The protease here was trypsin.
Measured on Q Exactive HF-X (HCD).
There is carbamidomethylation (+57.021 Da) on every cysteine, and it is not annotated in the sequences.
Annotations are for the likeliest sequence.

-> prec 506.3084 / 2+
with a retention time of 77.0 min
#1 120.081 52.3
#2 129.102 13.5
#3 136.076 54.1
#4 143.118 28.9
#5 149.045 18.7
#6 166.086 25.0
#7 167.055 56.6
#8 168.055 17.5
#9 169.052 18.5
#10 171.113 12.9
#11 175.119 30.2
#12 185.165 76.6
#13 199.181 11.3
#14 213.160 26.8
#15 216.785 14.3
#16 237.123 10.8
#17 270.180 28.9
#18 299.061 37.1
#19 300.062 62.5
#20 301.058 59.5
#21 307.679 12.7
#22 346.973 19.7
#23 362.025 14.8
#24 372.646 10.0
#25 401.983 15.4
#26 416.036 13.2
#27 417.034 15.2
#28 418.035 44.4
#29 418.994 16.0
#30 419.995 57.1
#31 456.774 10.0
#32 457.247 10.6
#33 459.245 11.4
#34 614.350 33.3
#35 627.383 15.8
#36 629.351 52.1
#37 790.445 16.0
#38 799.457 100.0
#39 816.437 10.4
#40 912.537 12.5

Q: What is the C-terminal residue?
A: Residue: arginine (R).

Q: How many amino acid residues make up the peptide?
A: Residues: 9.

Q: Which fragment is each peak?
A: 175.119 y1 +R, 459.245 y3 +FH, 629.351 y5 +GI, 799.457 y7 +GL, 912.537 y8 +L, 456.774 y8^2+, 213.160 b2 +VL, 270.180 b3 +G, 185.165 a2, 120.081 imm F

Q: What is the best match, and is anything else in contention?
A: {"VLGLGIFHR": "99%"}

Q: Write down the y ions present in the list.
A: y1, y3, y5, y7 and y8.